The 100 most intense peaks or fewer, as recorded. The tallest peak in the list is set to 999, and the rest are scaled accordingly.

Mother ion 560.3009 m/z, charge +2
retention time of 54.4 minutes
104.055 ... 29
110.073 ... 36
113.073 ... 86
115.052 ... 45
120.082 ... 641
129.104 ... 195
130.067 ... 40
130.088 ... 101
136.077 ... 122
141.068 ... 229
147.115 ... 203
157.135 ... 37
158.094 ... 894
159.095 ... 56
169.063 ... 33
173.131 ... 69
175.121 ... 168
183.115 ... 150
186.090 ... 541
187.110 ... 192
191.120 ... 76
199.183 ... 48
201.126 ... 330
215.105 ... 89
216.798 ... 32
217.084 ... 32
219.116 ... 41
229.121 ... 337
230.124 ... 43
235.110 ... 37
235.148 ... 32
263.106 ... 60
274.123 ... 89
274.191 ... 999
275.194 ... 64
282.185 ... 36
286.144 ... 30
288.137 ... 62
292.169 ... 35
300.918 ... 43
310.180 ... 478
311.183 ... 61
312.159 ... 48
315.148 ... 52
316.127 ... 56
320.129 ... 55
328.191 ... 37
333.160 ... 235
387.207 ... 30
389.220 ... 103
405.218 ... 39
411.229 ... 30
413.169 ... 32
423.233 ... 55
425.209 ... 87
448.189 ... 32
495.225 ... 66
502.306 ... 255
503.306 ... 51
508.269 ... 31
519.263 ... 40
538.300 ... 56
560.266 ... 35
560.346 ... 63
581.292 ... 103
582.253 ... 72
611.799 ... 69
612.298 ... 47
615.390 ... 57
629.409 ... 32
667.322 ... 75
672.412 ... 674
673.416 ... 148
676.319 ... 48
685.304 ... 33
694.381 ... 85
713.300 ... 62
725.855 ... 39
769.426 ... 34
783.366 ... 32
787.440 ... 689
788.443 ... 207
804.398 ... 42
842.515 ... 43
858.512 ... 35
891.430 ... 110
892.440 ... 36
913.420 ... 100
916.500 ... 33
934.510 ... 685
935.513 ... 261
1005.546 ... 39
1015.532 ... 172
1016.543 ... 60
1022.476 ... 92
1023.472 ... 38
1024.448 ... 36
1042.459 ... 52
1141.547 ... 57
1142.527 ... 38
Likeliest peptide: NAFDGILDVR
Probability: 99%
Mods: none | Precursor error: +13.6 ppm | Backbone bonds with an ion: 9 of 9
Interpreted peaks: imm(F) at 120.082; a2 at 158.094; b2-NH3 at 169.063; y1 at 175.121; b2 at 186.090; internal DV-CO at 187.110; internal AF-CO at 191.120; internal LD-CO at 201.126; internal DV at 215.105; internal AF at 219.116; internal LD at 229.121; internal LD M+1 at 230.124; internal FD-CO at 235.110; internal FD at 263.106; y2 at 274.191; y2 M+1 at 275.194; internal DGI at 286.144; b3-H2O at 315.148; internal FDG at 320.129; internal LDV at 328.191; b3 at 333.160; y3 at 389.220; b4 at 448.189; y4 at 502.306; y4 M+1 at 503.306; y5 at 615.390; y6 at 672.412; y6 M+1 at 673.416; y7-H2O at 769.426; y7 at 787.440; y7 M+1 at 788.443; y8-H2O at 916.500; y8 at 934.510; y8 M+1 at 935.513; y9 at 1005.546

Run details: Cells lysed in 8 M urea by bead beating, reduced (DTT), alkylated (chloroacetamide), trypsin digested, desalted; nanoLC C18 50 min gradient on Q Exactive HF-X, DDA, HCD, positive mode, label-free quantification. Recorded for this sample: material: bacterial cells; medium: meat simulation medium; time: exponential growth phase. Protease used: trypsin. Spectra from Q Exactive HF-X, fragmentation method HCD.